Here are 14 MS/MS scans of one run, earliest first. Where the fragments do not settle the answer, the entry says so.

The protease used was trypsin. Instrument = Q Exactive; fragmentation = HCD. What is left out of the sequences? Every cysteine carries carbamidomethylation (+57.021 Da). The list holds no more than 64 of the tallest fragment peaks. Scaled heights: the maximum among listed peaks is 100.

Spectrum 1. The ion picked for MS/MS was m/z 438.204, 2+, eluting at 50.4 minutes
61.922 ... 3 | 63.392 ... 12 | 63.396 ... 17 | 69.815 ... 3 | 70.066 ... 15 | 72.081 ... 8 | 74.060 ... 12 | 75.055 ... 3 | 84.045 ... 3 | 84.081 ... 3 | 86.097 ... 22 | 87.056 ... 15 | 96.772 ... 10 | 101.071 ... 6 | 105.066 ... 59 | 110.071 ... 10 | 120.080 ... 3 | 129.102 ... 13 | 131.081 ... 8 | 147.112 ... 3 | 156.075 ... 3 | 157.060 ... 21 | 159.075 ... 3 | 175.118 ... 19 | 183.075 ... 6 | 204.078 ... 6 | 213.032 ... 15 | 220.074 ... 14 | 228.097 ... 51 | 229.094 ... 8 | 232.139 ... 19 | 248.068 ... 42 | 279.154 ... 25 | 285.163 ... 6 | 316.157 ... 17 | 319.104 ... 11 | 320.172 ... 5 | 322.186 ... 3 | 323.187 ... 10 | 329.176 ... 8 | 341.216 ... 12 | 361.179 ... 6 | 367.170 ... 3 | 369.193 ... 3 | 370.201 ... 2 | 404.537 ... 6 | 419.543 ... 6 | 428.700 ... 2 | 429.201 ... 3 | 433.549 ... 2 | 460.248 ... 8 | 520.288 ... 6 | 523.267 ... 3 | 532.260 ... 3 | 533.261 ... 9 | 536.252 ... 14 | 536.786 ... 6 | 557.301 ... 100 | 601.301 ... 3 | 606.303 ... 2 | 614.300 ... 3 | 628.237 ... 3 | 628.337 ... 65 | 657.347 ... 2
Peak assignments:
  70.07 immonium P
  72.08 immonium V
  84.05 immonium E-H2O
  175.12 y1
  220.07 a2
  232.14 y2
  248.07 b2
  279.15 y5^2
  319.10 b3
  361.18 y3
  429.20 precursor-H2O^2
  460.25 y4
  557.30 y5
  628.34 y6
Proposed sequence: SCAPVEGR (confidence 99%)
PTMs: only the fixed ones | Backbone bonds with an ion: 6 of 7 | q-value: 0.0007 | Order not shown by the fragments: S1-C2

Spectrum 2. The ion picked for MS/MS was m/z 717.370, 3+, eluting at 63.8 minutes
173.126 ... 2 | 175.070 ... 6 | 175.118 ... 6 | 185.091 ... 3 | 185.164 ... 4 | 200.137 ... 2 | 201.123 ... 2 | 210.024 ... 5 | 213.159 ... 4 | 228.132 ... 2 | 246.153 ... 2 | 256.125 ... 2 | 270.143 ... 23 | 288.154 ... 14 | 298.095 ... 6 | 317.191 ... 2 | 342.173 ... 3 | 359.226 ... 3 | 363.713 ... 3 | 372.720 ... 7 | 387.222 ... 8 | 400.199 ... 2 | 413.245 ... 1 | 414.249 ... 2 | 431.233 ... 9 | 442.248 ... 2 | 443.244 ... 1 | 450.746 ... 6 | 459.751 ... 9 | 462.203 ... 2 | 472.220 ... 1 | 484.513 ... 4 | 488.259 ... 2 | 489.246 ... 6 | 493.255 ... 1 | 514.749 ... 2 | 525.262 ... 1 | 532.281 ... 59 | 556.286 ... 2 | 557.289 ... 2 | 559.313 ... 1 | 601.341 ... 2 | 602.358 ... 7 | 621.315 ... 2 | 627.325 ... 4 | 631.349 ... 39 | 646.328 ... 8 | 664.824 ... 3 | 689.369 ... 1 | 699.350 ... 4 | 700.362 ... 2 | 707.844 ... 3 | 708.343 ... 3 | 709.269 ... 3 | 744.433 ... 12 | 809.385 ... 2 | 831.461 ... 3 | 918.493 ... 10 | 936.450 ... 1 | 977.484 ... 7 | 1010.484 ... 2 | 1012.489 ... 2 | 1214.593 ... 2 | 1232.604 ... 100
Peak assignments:
  175.12 y1
  246.15 y2
  317.19 y3
  363.71 y7-H2O^2
  372.72 y7^2
  431.23 y4
  532.28 y5
  631.35 y6
  744.43 y7
Proposed sequence: M(+15.99)DAVN(+0.98)RITSNASKIVTNAAR at M+1 (confidence 40%); alternatively M(+15.99)DAVNRITSN(+0.98)ASKIVTNAAR at M+1 (confidence 30%)

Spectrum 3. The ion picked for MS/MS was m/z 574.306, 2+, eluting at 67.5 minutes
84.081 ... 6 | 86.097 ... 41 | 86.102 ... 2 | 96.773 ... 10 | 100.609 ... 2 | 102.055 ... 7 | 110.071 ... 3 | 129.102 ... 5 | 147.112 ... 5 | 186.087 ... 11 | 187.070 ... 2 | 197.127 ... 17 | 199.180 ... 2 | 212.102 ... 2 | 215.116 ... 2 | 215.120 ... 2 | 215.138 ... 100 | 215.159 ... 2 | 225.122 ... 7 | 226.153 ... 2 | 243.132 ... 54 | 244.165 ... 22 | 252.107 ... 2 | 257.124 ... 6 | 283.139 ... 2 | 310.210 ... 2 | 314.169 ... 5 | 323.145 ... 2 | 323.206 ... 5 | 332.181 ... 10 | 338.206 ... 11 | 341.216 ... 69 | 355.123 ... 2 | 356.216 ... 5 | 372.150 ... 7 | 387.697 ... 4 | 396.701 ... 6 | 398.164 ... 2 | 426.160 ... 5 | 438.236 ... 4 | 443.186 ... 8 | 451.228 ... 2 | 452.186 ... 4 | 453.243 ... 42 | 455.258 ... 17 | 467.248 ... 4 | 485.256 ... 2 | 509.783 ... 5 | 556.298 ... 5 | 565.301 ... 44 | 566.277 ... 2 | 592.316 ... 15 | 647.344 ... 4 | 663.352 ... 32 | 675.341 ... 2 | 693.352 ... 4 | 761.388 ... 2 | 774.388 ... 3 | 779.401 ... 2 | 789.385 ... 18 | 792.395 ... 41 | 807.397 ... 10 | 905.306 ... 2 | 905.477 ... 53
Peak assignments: nothing assigned
Proposed sequence: no peptide assigned

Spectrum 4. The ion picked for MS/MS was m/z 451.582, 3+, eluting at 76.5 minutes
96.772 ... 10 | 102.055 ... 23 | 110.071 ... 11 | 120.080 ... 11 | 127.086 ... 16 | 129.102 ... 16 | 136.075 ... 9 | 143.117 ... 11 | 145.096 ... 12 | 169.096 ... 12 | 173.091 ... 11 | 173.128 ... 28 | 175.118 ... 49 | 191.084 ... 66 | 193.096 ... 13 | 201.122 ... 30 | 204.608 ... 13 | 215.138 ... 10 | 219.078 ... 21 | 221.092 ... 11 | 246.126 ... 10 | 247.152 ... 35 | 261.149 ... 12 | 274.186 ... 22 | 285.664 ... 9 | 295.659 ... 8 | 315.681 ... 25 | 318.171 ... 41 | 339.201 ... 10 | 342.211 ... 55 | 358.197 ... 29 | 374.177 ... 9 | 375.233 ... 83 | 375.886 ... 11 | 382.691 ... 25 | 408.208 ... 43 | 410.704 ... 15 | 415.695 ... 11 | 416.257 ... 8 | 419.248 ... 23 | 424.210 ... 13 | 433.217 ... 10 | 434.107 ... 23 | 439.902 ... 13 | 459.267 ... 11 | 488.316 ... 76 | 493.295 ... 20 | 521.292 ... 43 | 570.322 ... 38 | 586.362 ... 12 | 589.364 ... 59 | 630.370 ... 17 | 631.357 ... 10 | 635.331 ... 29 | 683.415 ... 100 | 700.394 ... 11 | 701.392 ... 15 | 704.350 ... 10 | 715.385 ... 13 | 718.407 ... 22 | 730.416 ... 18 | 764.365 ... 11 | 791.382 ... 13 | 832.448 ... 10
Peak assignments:
  110.07 immonium H
  173.13 internal TV-CO
  175.12 y1
  201.12 internal TV
  204.61 b4^2
  215.14 internal TI
  261.15 b5^2
  274.19 y2
  318.17 b6^2
  374.18 b7-NH3^2
  375.23 y3
  382.69 b7^2
  408.21 b4
  424.21 b8-H2O^2
  433.22 b8^2
  488.32 y4
  493.30 a5
  521.29 b5
  589.36 y5
  635.33 b6
  700.39 y6-H2O
  718.41 y6
  832.45 y7
Proposed sequence: RHGGLNQ(+0.98)TITVR (confidence 99%)
PTMs: deamidation on Q7 | Backbone bonds with an ion: 8 of 11 | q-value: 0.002 | Order not shown by the fragments: R1-G4

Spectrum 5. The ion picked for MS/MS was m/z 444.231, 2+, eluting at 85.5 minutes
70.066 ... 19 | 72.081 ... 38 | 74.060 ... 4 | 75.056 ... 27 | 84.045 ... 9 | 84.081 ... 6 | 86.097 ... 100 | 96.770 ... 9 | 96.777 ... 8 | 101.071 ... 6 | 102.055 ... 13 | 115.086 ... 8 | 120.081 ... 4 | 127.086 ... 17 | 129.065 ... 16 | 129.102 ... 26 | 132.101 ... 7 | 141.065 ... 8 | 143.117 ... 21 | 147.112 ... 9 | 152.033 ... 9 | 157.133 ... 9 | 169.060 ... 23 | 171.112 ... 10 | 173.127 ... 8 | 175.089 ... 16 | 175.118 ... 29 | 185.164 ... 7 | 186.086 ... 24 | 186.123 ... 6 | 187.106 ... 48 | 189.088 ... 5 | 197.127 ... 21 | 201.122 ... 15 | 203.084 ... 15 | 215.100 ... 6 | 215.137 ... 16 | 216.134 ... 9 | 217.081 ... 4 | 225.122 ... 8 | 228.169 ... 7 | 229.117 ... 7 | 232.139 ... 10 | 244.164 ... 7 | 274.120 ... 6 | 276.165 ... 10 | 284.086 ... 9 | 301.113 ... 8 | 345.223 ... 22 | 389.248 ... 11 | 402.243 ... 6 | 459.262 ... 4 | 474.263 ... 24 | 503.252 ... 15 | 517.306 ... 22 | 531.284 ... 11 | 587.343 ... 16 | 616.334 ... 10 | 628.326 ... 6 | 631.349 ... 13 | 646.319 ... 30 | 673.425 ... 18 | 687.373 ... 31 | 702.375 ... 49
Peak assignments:
  84.05 immonium E-H2O
  86.10 immonium L/I
  101.07 a2
  102.06 immonium E
  129.07 b2
  175.12 y1
  402.24 y3
  531.28 y4
  646.32 y5
Proposed sequence: AGLDEINR (confidence 80%); alternatively GENLELGR (confidence 10%)
More than one sequence is compatible with the scan.

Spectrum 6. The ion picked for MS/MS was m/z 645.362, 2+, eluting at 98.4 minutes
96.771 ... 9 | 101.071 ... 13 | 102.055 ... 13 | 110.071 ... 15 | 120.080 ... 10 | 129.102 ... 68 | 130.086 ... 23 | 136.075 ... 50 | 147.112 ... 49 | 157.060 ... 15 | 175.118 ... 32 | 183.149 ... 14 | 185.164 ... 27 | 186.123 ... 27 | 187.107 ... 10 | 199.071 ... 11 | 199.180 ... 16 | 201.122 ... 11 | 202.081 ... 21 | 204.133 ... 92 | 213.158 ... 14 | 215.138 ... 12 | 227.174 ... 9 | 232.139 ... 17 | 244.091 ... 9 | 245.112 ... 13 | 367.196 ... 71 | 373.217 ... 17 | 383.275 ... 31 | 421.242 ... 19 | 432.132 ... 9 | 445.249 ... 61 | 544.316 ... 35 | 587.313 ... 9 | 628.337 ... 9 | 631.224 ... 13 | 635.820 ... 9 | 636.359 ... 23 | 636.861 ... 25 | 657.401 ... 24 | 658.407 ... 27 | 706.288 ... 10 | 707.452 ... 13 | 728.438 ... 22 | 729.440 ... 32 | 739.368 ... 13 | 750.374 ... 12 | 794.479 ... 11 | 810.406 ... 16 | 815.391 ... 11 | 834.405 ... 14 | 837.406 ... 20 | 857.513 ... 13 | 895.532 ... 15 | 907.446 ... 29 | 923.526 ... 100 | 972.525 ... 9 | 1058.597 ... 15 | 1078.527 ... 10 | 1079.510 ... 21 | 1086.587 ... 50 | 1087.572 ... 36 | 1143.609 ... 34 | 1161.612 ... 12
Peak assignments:
  102.06 immonium E
  129.10 y1-H2O
  130.09 y1-NH3
  136.08 immonium Y
  147.11 y1
  186.12 y2-H2O
  187.11 y2-NH3
  199.18 a2
  202.08 internal NS
  204.13 y2
  227.17 b2
  367.20 y3
  383.28 b3
  636.36 precursor-H2O^2
  636.86 precursor-H2O^2 isotope
  707.45 b6
  794.48 b7
  895.53 a8
  907.45 y8
  923.53 b8
  1058.60 a9
  1086.59 b9
  1143.61 b10
Proposed sequence: LLRPLNSEYGK (confidence 70%); alternatively ILRPLNSEYGK (confidence 25%)
I/L variants: identical fragment masses.

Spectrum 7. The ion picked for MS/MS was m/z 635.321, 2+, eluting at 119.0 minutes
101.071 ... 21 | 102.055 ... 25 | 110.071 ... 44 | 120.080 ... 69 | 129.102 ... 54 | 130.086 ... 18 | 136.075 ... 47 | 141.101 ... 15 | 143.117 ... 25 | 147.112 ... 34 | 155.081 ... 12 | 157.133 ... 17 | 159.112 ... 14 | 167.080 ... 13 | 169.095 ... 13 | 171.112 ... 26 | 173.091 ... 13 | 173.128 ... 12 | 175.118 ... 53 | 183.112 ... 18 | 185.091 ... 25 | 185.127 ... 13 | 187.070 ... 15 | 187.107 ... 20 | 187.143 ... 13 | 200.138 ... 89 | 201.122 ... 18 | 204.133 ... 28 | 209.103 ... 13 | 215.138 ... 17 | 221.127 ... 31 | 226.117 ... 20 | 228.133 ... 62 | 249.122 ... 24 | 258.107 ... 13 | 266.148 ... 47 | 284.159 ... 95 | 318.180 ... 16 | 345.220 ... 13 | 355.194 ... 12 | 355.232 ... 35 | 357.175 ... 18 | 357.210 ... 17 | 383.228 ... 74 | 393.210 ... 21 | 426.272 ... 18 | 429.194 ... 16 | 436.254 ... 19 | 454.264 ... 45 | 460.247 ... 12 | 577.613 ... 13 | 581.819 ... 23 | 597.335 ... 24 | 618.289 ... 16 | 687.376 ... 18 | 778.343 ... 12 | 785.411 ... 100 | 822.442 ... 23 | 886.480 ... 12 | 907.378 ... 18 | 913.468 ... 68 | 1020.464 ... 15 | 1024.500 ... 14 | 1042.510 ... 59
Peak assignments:
  102.06 immonium E
  175.12 y1
  200.14 a2
  226.12 internal GAP
  228.13 b2
  258.11 internal EGA
  345.22 y3
  357.18 b3
  393.21 y7^2
  460.25 y4
  785.41 y7
  913.47 y9
  1024.50 y10-H2O
  1042.51 y10
Proposed sequence: NLEGAPIDDAVR (confidence 99%)
PTMs: none | Backbone bonds with an ion: 6 of 11 | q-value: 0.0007 | Order not shown by the fragments: N1-L2, G4-A5, P6-D8, A10-V11

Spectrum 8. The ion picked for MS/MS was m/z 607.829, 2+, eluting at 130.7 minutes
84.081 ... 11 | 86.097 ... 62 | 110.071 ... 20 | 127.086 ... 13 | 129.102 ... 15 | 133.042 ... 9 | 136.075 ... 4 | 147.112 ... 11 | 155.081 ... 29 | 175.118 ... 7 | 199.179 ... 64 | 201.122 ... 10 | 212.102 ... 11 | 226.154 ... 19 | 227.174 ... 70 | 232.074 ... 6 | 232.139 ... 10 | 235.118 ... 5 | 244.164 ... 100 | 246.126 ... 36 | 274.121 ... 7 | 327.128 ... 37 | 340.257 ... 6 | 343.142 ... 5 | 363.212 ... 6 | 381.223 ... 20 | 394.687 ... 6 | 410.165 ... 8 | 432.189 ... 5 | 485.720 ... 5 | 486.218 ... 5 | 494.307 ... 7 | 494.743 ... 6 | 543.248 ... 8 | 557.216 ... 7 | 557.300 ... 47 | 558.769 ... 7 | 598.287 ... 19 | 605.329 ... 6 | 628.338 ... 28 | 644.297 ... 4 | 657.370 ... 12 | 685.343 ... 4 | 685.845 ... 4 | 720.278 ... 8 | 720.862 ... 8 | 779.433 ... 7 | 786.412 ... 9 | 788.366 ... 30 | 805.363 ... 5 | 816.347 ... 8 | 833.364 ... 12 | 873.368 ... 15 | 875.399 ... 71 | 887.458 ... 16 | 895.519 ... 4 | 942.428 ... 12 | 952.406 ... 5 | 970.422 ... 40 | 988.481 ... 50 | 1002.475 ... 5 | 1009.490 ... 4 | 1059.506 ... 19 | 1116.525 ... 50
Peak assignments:
  86.10 immonium L/I
  133.04 immonium C(cam)
  175.12 y1
  199.18 a2
  227.17 b2
  232.14 y2
  340.26 b3
  394.69 y7^2
  432.19 internal LSCA
  494.74 y9^2
  557.30 y5
  628.34 y6
  788.37 y7
  875.40 y8
  988.48 y9
Proposed sequence: LLLSCAPVEGR (confidence 99%)
PTMs: only the fixed ones | Backbone bonds with an ion: 7 of 10 | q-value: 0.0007 | Order not shown by the fragments: P7-E9

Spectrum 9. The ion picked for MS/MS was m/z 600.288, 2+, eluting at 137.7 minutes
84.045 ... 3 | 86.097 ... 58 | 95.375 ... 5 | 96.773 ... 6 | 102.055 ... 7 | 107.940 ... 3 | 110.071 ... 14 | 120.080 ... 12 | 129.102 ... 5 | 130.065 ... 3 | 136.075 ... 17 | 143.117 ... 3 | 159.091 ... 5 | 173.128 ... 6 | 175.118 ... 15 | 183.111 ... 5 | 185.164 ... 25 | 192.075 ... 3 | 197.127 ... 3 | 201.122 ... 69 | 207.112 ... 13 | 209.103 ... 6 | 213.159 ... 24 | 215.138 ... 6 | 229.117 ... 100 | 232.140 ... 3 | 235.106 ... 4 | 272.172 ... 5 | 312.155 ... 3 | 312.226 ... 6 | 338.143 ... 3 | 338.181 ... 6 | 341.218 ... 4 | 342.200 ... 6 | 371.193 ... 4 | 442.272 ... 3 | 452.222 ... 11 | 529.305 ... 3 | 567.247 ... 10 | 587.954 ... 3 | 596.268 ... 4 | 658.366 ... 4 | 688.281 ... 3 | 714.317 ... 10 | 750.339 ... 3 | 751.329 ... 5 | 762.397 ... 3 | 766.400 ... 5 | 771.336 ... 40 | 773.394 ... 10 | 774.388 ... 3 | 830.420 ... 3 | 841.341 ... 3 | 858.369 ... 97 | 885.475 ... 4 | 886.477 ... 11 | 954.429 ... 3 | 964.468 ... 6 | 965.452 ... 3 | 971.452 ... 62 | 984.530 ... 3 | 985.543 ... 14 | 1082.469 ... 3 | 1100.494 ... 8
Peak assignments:
  84.05 immonium E-H2O
  86.10 immonium L/I
  102.06 immonium E
  120.08 immonium F
  136.08 immonium Y
  175.12 y1
  201.12 a2
  229.12 b2
  338.18 y2
  342.20 b3
  452.22 y3
  567.25 y4
  714.32 y5
  771.34 y6
  841.34 y7-NH3
  858.37 y7
  954.43 y8-NH3
  971.45 y8
  1100.49 y9
Proposed sequence: VEISGFN(+0.98)NYR (confidence 98%)
PTMs: deamidation on N7 | Backbone bonds with an ion: 9 of 9 | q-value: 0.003 | Order not shown by the fragments: none

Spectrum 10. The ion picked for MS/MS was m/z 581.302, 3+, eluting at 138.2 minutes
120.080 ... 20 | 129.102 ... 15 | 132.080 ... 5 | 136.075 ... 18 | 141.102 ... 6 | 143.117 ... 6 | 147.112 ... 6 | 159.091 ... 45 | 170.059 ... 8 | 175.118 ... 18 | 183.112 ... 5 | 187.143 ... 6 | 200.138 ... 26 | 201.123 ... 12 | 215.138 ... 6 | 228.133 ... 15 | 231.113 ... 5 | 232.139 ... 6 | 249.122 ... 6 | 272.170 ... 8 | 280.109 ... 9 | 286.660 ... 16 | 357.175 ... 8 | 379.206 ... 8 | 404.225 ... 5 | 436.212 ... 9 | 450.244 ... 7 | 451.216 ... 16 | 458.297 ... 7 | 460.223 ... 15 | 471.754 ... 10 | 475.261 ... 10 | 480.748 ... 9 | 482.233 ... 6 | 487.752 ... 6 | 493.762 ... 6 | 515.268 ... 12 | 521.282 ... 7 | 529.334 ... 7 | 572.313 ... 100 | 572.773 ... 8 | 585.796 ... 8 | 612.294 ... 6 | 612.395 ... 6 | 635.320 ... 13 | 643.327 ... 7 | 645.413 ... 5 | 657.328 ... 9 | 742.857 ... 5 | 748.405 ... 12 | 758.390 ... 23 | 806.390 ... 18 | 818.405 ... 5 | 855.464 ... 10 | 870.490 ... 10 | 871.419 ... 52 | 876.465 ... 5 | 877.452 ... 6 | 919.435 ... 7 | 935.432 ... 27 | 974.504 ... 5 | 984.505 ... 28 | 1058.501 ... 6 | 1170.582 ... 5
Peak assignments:
  159.09 immonium W
  175.12 y1
  286.66 y5^2
  404.23 y3
  436.21 b9^2
  475.26 y4
  482.23 b5-NH3
  572.31 y5
  585.80 b11^2
  657.33 b7
  758.39 y6
  806.39 y15-NH3^2
  871.42 b9
  984.51 b10
  1170.58 b11
Proposed sequence: IRGDGTGVDIWPATQR (confidence 99%)
PTMs: none | Backbone bonds with an ion: 7 of 15 | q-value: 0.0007 | Order not shown by the fragments: I1-G7, V8-D9, T14-Q15

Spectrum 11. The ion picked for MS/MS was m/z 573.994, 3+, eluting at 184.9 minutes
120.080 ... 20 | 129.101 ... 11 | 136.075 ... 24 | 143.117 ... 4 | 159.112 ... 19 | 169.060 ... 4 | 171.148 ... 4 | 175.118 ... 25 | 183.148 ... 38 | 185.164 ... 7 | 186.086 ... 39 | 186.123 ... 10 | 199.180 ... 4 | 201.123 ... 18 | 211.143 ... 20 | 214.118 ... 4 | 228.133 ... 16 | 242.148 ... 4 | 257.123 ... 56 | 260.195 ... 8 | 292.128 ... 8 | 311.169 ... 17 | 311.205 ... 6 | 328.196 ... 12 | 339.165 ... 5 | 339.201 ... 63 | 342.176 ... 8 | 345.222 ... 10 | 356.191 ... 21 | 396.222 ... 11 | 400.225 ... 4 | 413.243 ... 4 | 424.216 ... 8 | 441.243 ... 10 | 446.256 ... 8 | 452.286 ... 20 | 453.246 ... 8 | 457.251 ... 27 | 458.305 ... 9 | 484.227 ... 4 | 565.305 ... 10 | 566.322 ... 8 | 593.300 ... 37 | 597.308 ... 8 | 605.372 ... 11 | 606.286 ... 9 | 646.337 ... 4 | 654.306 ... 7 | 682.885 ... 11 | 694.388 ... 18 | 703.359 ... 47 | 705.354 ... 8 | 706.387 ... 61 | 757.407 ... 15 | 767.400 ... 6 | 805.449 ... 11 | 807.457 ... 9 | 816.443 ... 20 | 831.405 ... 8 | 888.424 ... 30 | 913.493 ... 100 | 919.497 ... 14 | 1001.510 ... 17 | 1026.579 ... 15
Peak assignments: nothing assigned
Proposed sequence: no peptide assigned

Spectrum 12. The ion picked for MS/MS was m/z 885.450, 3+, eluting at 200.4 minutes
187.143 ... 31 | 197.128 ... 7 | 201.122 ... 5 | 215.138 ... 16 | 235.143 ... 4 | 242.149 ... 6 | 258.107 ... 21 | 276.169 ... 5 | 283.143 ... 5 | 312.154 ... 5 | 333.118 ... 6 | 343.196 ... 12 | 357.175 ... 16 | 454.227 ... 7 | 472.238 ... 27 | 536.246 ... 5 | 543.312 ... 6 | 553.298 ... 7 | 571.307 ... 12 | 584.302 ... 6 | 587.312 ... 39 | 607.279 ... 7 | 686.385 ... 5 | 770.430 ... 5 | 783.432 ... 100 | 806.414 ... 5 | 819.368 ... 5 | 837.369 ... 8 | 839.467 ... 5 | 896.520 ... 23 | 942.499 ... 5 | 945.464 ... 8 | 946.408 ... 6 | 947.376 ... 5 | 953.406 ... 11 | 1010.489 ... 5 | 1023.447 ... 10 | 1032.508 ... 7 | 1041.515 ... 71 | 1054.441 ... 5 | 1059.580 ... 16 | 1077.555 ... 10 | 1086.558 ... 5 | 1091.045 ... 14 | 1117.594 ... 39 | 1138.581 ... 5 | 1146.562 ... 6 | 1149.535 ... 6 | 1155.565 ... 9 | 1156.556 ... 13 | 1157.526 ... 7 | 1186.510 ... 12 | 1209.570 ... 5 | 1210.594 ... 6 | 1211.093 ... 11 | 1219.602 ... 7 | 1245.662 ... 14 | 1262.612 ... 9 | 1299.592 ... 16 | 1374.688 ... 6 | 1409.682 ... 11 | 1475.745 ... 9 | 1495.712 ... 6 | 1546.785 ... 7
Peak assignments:
  187.14 a2
  197.13 b2-H2O
  201.12 internal LS
  215.14 b2
  242.15 internal LQ
  258.11 internal QE
  343.20 b3
  357.18 internal QEV
  454.23 b4-H2O
  472.24 b4
  543.31 a5
  553.30 b5-H2O
  571.31 b5
  587.31 y5
  686.39 y6
  783.43 y7
  896.52 y8
  1059.58 y9
  1245.66 y10
  1374.69 y11
  1409.68 b13
  1475.75 y12
  1546.79 y13
Proposed sequence: TLQEVVVDSHATEWYLPVPLSDR (confidence 99%)
PTMs: none | Backbone bonds with an ion: 13 of 22 | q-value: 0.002 | Order not shown by the fragments: T1-L2, V6-H10, P19-R23

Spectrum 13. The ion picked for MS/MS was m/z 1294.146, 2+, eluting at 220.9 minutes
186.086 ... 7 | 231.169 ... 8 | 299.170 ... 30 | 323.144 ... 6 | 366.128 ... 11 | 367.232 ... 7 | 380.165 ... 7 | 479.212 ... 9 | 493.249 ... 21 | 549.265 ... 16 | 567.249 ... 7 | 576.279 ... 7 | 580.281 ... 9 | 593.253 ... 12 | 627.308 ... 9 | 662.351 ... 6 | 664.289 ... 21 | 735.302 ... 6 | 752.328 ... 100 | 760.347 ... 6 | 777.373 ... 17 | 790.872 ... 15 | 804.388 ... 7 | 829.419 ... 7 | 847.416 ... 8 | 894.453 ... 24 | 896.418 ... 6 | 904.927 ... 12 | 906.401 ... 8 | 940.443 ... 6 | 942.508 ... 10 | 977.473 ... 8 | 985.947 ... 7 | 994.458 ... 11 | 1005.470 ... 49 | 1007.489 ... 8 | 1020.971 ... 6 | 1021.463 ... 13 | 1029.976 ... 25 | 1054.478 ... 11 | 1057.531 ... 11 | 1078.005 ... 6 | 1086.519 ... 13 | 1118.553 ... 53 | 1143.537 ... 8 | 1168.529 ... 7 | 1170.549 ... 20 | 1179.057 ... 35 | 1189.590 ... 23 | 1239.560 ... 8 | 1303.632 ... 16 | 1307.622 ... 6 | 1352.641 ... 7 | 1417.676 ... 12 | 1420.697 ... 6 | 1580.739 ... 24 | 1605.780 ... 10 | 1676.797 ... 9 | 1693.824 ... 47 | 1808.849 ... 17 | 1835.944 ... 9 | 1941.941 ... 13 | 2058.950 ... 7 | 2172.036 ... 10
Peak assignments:
  186.09 b2
  299.17 internal IAN
  323.14 b3
  367.23 internal PGVI
  380.17 b4
  493.25 b5
  580.28 b6
  735.30 b8-NH3
  752.33 b8
  790.87 b16^2
  847.42 b17^2
  896.42 b18-NH3^2
  904.93 b18^2
  906.40 b10
  977.47 a11
  1005.47 b11
  1118.55 b12
  1189.59 b13
  1303.63 b14
  1417.68 b15
  1580.74 b16
  1676.80 b17-NH3
  1693.82 b17
  1808.85 b18
Proposed sequence: ANHGISGDPGVIANNYIDYAIN(+0.98)ALI at M+1 (confidence 75%); alternatively ANHGISGDPGVIANNYIDYAINALI at M+2 (confidence 15%)
Either deamidation, or the instrument picked a heavier isotope.

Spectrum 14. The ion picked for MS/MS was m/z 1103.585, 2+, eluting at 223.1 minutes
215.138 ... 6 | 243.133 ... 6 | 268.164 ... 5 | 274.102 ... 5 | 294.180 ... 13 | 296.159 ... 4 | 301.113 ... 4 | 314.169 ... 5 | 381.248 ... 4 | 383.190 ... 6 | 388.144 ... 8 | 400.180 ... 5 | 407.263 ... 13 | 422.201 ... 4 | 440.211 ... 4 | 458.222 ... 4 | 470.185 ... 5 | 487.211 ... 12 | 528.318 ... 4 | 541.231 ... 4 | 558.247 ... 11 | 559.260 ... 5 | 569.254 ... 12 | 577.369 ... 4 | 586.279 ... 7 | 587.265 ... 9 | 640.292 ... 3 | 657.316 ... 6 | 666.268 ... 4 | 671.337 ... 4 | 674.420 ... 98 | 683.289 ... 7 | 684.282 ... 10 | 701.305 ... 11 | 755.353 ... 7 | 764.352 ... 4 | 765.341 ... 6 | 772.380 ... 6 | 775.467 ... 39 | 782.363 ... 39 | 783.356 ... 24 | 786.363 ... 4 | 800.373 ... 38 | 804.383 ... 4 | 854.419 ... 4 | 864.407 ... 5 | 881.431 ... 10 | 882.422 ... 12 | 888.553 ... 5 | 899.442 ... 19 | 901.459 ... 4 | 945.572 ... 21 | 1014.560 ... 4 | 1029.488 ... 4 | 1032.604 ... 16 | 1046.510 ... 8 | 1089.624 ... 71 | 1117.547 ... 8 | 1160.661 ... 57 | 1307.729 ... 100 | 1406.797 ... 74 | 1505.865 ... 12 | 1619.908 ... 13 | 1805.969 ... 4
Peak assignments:
  215.14 a2
  243.13 b2
  268.16 internal PGL
  274.10 internal SGE
  294.18 y2
  296.16 b3-H2O
  301.11 internal GEN
  314.17 b3
  381.25 internal PGLL
  383.19 b4-H2O
  388.14 internal SGEN
  400.18 internal GENV
  407.26 y3
  440.21 b5-H2O
  458.22 b5
  528.32 internal PGLLF
  569.25 b6-H2O
  577.37 y5
  587.27 b6
  674.42 y6
  683.29 b7-H2O
  684.28 b7-NH3
  701.31 b7
  772.38 a8
  775.47 y7
  782.36 b8-H2O
  800.37 b8
  881.43 b9-H2O
  882.42 b9-NH3
  888.55 y8
  899.44 b9
  945.57 y9
  1029.49 b10-NH3
  1032.60 y10
  1046.51 b10
  1089.62 y11
  1117.55 b11
  1160.66 y12
  1307.73 y13
  1406.80 y14
  1505.87 y15
  1619.91 y16
  1805.97 y18
Proposed sequence: ELASGENVVFAGSGITPGLLFK (confidence 99%)
PTMs: none | Backbone bonds with an ion: 18 of 21 | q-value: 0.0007 | Order not shown by the fragments: E1-L2, G18-L19, F21-K22